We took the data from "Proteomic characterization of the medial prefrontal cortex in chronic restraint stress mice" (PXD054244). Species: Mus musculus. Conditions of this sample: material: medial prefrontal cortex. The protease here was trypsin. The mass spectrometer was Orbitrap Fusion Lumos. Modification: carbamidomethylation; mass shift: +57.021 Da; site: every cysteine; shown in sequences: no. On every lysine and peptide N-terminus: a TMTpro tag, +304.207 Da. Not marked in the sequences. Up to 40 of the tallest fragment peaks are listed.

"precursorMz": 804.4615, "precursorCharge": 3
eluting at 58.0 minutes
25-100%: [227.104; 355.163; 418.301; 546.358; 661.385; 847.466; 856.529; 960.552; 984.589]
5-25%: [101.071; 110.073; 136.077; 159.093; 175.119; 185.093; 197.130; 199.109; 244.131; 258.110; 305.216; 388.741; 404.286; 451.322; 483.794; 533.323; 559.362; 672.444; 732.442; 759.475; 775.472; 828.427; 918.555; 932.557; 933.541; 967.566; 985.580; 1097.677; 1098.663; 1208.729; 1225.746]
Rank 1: LQWDLPEQIQPSISLALR (confident, 99%)
Chemical formula: C104[13C]7H180N26[15N]2O31
Mass error: +3.4 ppm
Share of listed intensity explained: 77%
Bonds covered: 12 of 17
Protein match: Palmitoyl thioesterase CPT1C (Cpt1c, Q8BGD5)
Position in protein: 514-531
Observed mass: 2410.363 Da
Order taken from the database: P6-Q8, S14-L17
Peak annotations:
imm Q	101.071
imm W	159.093
y1	175.119
int PS	185.093
int PE-CO	199.109
int PE	227.104
int EQ	258.110
whole tag	305.216
int PEQ	355.163
b1	418.301
y9-H2O++	483.794
b2	546.358
y5	559.362
y6	672.444
b3	732.442
y7	759.475
b4	847.466
y8	856.529
a5	932.557
b5	960.552
y9-NH3	967.566
y9	984.589
y10	1097.677